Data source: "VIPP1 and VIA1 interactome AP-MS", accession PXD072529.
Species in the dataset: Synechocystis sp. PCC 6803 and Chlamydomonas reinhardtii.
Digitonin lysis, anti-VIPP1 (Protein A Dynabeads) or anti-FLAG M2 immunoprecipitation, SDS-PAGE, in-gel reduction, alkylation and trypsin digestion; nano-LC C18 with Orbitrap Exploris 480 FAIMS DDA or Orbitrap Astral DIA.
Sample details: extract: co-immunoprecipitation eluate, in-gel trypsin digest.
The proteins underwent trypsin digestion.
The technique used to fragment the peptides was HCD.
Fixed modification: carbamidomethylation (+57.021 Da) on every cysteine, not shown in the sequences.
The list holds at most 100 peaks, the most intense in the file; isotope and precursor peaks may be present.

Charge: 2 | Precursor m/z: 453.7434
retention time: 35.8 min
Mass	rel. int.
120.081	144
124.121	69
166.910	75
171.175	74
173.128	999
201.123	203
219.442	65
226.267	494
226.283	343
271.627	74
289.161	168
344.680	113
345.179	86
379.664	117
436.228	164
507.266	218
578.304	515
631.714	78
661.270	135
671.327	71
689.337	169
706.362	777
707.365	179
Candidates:
1. TVQAAFGGR | very high
Modified residues: none; Chemical formula: C39H63N13O12; Calculated mass: 905.4719 Da; Precursor mass error: +0.4 ppm; Matched intensity: 66%; Bond coverage: 5 of 8; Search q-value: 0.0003; From protein: Uncharacterized protein (CHLRE_07g332300v5, A0A2K3DJX6); Residues the ladder does not order: T1-V2, G7-R9
Ions assigned: imm(F) at 120.081, a2 at 173.128, b2 at 201.123, y3 at 289.161, y4 at 436.228, y5 at 507.266, y6 at 578.304, y7-NH3 at 689.337, y7 at 706.362, y7 M+1 at 707.365